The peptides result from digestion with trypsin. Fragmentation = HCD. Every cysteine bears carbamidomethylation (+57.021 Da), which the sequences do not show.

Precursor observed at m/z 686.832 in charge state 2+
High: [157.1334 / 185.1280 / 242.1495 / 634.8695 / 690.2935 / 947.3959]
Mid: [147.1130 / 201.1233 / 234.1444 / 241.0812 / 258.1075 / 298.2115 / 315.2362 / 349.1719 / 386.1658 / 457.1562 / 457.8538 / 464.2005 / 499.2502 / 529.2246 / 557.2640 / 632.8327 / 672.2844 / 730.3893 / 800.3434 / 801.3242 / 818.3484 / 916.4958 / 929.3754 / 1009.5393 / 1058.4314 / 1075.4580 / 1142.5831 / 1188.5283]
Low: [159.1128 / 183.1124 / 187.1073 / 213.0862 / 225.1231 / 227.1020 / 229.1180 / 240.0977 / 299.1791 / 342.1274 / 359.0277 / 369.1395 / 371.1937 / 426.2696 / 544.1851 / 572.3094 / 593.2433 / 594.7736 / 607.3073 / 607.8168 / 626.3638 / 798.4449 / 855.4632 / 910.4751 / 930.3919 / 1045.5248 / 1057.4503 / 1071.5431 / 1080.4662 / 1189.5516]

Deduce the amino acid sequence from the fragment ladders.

Charge 2+ and m/z 686.832 put the neutral mass of the precursor at 1371.649 Da.

y-ion series, C-terminus onward, starting at 19.018 (water plus a proton):
y1 147.1130: +128.0952 = K
y2 234.1444: +87.0314 = S
y3 349.1719: +115.0275 = D
y4 464.2005: +115.0286 = D
y5 593.2433: +129.0428 = E
y6 690.2935: +97.0502 = P
y7 818.3484: +128.0549 = Q
y8 947.3959: +129.0475 = a gap consistent with E
y9 1075.4580: +128.0621 = Q
y10 1188.5283: +113.0703 = L/I
End of the y ladder to MH+: 184.13 = maybe A + L/I; order not shown

The b ladder begins at 1.007 (a proton) and is read from the N-terminus:
b2 185.1280: +184.1207 = maybe A + L/I; order not shown
b3 298.2115: +113.0835 = L/I
b4 426.2696: +128.0581 = Q

The steps fix (184.1207 Da)LQ(129.0475 Da)QPEDDSK, where a mass stands for residues that they leave open. L stands for leucine or isoleucine, which have the same mass.

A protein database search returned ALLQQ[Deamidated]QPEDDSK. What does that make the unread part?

The gap of 184.1207 is AL, calculated 184.121.
The gap of 129.0475 is Q[Deamidated], calculated 129.043.
Its calculated mass is 1371.652 Da, and the precursor gives 1371.649.

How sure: 99%
Fragment assignments: 147.1130 = y1, 157.1334 = a2, 185.1280 = b2, 227.1020 = internal-PE, 234.1444 = y2, 242.1495 = internal-LQ, 258.1075 = internal-QQ[Deamidated], 298.2115 = b3, 342.1274 = internal-PED, 349.1719 = y3, 371.1937 = internal-LQQ[Deamidated], 386.1658 = internal-QQ[Deamidated]Q, 426.2696 = b4, 457.1562 = internal-PEDD, 464.2005 = y4, 499.2502 = internal-LQQ[Deamidated]Q, 529.2246 = y9-H2O++, 544.1851 = internal-PEDDS, 593.2433 = y5, 594.7736 = y10++, 672.2844 = y6-H2O, 690.2935 = y6, 800.3434 = y7-H2O, 801.3242 = y7-NH3, 818.3484 = y7, 929.3754 = y8-H2O, 947.3959 = y8, 1057.4503 = y9-H2O, 1058.4314 = y9-NH3, 1075.4580 = y9, 1188.5283 = y10